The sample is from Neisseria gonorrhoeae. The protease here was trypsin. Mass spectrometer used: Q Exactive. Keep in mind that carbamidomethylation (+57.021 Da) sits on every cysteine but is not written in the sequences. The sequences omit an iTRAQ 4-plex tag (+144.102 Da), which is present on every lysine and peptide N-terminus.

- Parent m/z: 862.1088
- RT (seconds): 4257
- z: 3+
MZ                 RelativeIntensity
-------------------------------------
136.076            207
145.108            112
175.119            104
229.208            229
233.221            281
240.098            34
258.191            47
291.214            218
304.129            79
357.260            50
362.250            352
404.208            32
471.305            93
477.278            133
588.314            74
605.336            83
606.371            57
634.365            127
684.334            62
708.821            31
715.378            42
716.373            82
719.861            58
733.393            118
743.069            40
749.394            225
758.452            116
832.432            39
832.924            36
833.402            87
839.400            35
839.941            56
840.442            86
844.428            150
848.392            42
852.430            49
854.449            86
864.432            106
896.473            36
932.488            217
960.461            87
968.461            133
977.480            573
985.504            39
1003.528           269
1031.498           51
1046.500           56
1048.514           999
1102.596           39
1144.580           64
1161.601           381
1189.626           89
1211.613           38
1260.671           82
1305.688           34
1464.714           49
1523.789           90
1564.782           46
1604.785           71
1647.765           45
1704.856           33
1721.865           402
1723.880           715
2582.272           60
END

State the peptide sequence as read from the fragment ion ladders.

For the precursor at m/z 862.1088 in charge state 3+, the neutral mass is 2583.305 Da.

y ions in order from the C-terminus, measured from water plus a proton (19.018):
y1 291.214: +272.196 = K(+144.10)
y2 362.250: +71.036 = A
y3 477.278: +115.028 = D
y4 605.336: +128.058 = Q
y5 733.393: +128.057 = Q
y7 932.488: +199.095 = a gap that may be A + Q (this step gives no order)
y8 1003.528: +71.040 = A
y9 1102.596: +99.068 = V
y10 1189.626: +87.030 = S
y11 1260.671: +71.045 = A
What remains between the final y ion and the whole peptide (MH+)? 1323.64 = an unread stretch

Series: b; read from: N-terminus; start: a proton (1.007):
b1 258.191: +257.184 = L/I with the terminal +144.10
b2 357.260: +99.069 = V
b? 471.305: +114.045 = perhaps N, or G + G
b? 634.365: +163.060 = Y
b? 749.394: +115.029 = D
b? 977.480: +228.086 = a gap that may be M + P, or N + N (this step gives no order)
b? 1048.514: +71.034 = A
b? 1161.601: +113.087 = L/I
b? 1723.880: +562.279 = an unread stretch

Across the two ladders, b 1161.601 to the complement of y 1260.671: 163.05 = Y
Across the two ladders, b 1723.880 to the complement of y 932.488: 71.05 = A
Across the two ladders, b 1723.880 to the complement of y 733.393: 128.05 = Q

That gives LV[114.045]YD[228.086]ALYASVAAQQQDAK; these steps do not settle the rest. I and L are not distinguished.

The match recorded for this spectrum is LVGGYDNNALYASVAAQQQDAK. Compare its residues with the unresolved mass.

The gap of 114.045 is GG, calculated 114.043.
The gap of 228.086 is NN, calculated 228.086.
Whole peptide: calculated 2583.317 Da, measured 2583.305.

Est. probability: 0.90
Assigned peaks: 291.21: y1+ | 362.25: y2+ | 477.28: y3+ | 605.34: y4+ | 733.39: y5+ | 932.49: y7+ | 1003.53: y8+ | 1102.60: y9+ | 1189.63: y10+ | 1260.67: y11+ | 258.19: b1+ | 357.26: b2+ | 471.31: b4+ | 634.37: b5+ | 749.39: b6+ | 977.48: b8+ | 1048.51: b9+ | 1161.60: b10+ | 1723.88: b16+ | 588.31: y4-NH3+ | 715.38: y5-H2O+ | 716.37: y5-NH3+ | 844.43: y6-NH3+ | 1704.86: y15-NH3+ | 960.46: b8-NH3+ | 1031.50: b9-NH3+ | 1144.58: b10-NH3+ | 1464.71: b13-H2O+ | 1564.78: b14-NH3+ | 606.37: a5+ | 136.08: Y immonium | 145.11: tag ion